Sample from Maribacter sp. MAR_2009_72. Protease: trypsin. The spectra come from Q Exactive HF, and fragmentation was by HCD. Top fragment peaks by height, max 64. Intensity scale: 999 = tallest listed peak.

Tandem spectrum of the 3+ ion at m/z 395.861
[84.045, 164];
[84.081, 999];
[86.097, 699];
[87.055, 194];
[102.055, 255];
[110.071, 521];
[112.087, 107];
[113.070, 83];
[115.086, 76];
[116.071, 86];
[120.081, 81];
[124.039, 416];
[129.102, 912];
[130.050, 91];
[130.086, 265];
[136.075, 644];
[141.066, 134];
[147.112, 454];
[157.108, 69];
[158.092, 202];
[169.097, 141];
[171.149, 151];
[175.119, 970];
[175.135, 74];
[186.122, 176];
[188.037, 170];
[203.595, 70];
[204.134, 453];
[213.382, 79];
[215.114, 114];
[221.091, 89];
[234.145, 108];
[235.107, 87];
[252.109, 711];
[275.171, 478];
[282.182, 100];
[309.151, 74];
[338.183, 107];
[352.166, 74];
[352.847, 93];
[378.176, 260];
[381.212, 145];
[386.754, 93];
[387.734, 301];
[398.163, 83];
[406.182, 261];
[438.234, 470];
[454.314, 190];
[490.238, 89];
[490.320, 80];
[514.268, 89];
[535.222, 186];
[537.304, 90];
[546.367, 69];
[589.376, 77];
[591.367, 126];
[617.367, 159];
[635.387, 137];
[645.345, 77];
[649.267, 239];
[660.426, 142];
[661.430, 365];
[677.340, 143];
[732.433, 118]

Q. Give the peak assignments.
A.
147.112: y1
204.134: y2
275.171: y3
438.234: y4
537.304: y5
252.109: b2
406.182: b4
203.595: b4 2+
535.222: b5
649.267: b6
129.102: y1-H2O
130.086: y1-NH3
186.122: y2-H2O
398.163: int NPGE
84.045: immonium E-H2O
84.081: immonium K-NH3
87.055: immonium N
102.055: immonium E
110.071: immonium H
136.075: immonium Y

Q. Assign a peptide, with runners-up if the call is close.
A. HNPGENVYAGK
Estimated probability: 0.99

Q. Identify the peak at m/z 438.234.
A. The m/z 438.234 peak is y4, meaning the last 4 residues (YAGK), charge 1+.